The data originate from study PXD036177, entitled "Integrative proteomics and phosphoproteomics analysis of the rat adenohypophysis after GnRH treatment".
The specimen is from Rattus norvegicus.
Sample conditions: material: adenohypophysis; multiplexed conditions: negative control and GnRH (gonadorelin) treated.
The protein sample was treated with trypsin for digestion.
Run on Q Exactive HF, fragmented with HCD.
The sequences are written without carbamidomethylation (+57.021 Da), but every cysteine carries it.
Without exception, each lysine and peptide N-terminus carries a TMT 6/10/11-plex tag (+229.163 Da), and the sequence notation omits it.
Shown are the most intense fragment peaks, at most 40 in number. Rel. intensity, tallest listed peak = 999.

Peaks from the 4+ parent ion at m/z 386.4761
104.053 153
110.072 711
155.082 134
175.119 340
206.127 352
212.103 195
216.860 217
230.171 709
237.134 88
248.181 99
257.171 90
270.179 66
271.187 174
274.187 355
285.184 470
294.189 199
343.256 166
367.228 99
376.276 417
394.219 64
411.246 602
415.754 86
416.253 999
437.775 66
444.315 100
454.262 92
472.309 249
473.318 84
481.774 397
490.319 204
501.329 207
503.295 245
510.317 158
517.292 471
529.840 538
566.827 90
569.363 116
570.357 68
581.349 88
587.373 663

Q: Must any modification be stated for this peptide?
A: Negative.

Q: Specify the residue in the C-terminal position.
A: Arginine, R.

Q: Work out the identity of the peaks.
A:
m/z 175.12: y1
m/z 274.19: y2
m/z 411.25: y3
m/z 206.13: y3²⁺
m/z 510.32: y4
m/z 581.35: y5
m/z 416.25: b3²⁺
m/z 481.77: b4²⁺
m/z 517.29: b5²⁺
m/z 566.83: b6²⁺
m/z 394.22: y3-NH3
m/z 237.13: internal VH
m/z 104.05: M immonium
m/z 110.07: H immonium
m/z 230.17: intact tag

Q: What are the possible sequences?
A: KEDMAVHVR
Assignment confidence: 99%
Also possible: nothing close

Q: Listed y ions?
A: y1, y2, y3, y4 and y5.

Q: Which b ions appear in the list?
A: b3, b4, b5 and b6.